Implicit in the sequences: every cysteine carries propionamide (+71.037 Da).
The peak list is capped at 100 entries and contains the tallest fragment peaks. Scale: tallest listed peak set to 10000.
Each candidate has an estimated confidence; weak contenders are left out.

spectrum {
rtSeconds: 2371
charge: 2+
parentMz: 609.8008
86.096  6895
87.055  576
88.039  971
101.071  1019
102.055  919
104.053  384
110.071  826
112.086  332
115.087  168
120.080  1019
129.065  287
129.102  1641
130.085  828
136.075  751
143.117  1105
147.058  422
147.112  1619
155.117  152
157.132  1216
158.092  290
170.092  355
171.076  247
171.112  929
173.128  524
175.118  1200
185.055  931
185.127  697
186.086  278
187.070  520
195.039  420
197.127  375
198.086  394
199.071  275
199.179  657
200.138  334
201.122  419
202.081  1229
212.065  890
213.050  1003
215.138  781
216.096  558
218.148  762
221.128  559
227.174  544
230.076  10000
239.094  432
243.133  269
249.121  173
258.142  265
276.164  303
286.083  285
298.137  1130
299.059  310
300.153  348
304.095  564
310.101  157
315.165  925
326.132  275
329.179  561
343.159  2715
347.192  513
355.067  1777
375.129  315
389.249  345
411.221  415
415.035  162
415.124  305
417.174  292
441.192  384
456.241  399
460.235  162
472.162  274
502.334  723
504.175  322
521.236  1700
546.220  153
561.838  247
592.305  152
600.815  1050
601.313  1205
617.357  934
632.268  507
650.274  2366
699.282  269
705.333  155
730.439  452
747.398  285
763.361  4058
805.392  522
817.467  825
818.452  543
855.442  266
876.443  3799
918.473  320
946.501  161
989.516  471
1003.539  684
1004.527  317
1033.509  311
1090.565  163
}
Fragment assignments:
mz,ion
147.112,y1
218.148,y2
347.192,y3
521.236,y4
650.274,y5
763.361,y6
876.443,y7
230.076,b2
343.159,b3
456.241,b4
129.102,y1-H2O
130.085,y1-NH3
200.138,y2-H2O
201.122,y2-NH3
329.179,y3-H2O
632.268,y5-H2O
212.065,b2-H2O
213.050,b2-NH3
326.132,b3-NH3
88.039,a1
202.081,a2
315.165,a3
199.179,int IL-CO
215.138,int IE-CO
227.174,int IL
243.133,int IE
286.083,int EC-H2O
304.095,int EC
375.129,int CEA
417.174,int IEC
504.175,int ECEA
546.220,int IECE
86.096,imm(L/I)
87.055,imm(N)
102.055,imm(E)
Match: DNILIECEAK (90%)
Theoretical neutral mass: 1217.5962 Da; Error: -7.5 ppm; Intensity explained: 60%; Bonds covered: 8 of 9; Protein's organism: Homo sapiens; Residues the ladder does not order: D1-N2

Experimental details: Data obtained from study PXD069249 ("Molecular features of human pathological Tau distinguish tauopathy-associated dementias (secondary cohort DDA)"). Sample: Homo sapiens. Pathological Tau was isolated from post-mortem brain tissue of people with different tauopathies to find disease-specific molecular features. This subset compares progressive supranuclear palsy, corticobasal degeneration and Pick's disease in one brain region (Brodmann area 39). The protease here was trypsin. Fragmentation: HCD; instrument: Q Exactive HF.